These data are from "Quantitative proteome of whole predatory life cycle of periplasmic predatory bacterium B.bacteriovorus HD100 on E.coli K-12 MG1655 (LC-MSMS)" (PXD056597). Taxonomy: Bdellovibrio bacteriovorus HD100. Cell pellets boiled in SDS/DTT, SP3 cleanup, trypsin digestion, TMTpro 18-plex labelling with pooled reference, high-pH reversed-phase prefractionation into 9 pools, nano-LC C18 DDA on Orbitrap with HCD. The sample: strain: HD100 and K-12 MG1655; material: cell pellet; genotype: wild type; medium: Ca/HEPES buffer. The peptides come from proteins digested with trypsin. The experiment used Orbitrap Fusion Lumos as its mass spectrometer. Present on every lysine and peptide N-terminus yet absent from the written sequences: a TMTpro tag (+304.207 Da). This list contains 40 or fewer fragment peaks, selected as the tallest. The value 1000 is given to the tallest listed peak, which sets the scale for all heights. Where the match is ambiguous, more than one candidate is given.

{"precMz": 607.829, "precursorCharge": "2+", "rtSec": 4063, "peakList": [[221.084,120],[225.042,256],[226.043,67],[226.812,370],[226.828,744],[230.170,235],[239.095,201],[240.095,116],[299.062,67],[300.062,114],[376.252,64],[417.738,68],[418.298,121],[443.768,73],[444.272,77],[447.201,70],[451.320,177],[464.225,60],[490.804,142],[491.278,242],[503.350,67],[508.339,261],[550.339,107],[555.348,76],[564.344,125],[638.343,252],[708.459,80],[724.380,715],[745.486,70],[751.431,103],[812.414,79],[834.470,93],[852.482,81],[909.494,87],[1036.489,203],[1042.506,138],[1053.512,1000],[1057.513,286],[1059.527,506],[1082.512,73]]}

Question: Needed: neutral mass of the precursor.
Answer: Subtract 1.00728 from the m/z and multiply the result by 2: 1213.643 Da.

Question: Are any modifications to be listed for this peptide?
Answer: None to report.

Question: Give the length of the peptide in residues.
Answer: Number of residues: 8.

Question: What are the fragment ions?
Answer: y6 = 724.38; b3 = 638.34; b2 = 491.28; b4 = 751.43; b5-H2O = 834.47; b6 = 909.49; b5 = 852.48; y4-NH3 = 447.20; b1 = 376.25; y4 = 464.23

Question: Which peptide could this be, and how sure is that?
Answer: ADFLTGMR (prob. 99%)